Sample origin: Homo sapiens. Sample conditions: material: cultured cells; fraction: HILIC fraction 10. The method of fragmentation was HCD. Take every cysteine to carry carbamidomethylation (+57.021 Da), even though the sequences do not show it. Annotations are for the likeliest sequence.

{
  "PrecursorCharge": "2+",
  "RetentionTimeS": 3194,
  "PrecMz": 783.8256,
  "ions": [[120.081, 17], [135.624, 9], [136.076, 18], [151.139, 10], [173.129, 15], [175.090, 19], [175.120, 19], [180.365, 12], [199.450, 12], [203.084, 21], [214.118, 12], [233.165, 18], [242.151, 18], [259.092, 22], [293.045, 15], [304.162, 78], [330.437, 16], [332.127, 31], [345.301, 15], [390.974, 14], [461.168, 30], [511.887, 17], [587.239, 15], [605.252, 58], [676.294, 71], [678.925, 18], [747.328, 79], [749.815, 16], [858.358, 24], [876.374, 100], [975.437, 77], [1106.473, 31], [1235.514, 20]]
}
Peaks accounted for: 175.120: y1; 304.162: y2; 605.252: y5; 676.294: y6; 747.328: y7; 876.374: y8; 975.437: y9; 1106.473: y10; 1235.514: y11; 203.084: b2; 332.127: b3; 461.168: b4; 587.239: y5-H2O; 858.358: y8-H2O; 175.090: a2; 259.092: EE internal
Assignment: MAEEMVEAAGEDER (near certain, 99%)
Mods: none; Mass error: +1.8 ppm; Matched intensity: 74%; Backbone bonds with an ion: 10 of 13; Stretches of unproven order: M1-A2, G10-D12